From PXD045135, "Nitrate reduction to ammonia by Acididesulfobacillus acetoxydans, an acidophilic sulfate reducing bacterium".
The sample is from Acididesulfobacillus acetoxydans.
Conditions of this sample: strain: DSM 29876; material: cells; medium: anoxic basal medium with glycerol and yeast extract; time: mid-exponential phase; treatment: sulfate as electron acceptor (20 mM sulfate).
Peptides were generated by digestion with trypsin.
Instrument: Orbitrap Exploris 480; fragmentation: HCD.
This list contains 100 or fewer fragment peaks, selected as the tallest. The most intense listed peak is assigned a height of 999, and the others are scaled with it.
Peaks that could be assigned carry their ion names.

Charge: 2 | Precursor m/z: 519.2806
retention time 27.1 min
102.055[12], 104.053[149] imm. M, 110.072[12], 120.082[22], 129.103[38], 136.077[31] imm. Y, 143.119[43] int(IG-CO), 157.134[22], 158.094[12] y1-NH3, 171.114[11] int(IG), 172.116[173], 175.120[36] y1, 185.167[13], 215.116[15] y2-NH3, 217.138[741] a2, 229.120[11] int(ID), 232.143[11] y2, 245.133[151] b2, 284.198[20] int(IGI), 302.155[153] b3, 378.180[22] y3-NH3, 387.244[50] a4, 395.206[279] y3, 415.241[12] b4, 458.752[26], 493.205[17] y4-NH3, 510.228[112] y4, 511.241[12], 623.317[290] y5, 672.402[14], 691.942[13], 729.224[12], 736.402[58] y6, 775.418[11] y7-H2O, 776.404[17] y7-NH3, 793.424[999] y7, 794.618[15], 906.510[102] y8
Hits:
#1 MIGIIDYGR (confidence 99%)
Modifications: none
Precursor error: +8.8 ppm
Cleavages seen: 8 of 8
Protein: Imidazole glycerol phosphate synthase subunit HisH (hisH, A0A8S0XZ70)